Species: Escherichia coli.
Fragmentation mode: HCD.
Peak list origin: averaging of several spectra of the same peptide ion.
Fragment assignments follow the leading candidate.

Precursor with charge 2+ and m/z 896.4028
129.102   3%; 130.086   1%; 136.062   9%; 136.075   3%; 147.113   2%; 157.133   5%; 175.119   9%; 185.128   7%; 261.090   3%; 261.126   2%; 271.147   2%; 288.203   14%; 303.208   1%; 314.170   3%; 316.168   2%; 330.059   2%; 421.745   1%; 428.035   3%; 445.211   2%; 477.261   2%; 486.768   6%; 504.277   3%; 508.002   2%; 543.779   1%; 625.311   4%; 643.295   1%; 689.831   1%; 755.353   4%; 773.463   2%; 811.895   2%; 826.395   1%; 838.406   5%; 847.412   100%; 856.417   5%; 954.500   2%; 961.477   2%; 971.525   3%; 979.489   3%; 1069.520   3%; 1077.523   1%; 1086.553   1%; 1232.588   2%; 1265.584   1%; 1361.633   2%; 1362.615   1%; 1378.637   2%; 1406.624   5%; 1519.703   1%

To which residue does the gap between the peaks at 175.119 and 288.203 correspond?
A gap of 113.084 fits leucine or isoleucine (L/I), residue mass 113.084.

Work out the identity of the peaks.
175.12 → y1+
288.20 → y2+
504.28 → y4+
773.46 → y6+
185.13 → b2+
316.17 → b3+
445.21 → b4+
421.75 → y7-H3PO4++
971.53 → y8-H3PO4+
1086.55 → y9-H3PO4+
543.78 → y9-H3PO4++
625.31 → y10-H3PO4++
689.83 → y11-H3PO4++
755.35 → y12-H3PO4++
811.90 → y13-H3PO4++
1406.62 → b12-H3PO4+
1519.70 → b13-H3PO4+
157.13 → a2+
847.41 → prec-H3PO4++
261.09 → internal ME
136.08 → imm. Y

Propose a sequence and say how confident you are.
ALMEYDES(ph)LRSELR [98%]

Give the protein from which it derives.
Small ribosomal subunit protein uS9 (rpsI, P0A7X3), residues 86 to 99.

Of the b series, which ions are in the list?
b2, b3 and b4.

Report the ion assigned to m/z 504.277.
The ion observed at m/z 504.277 is y4+. It represents the last 4 residues (SELR), charge 1+.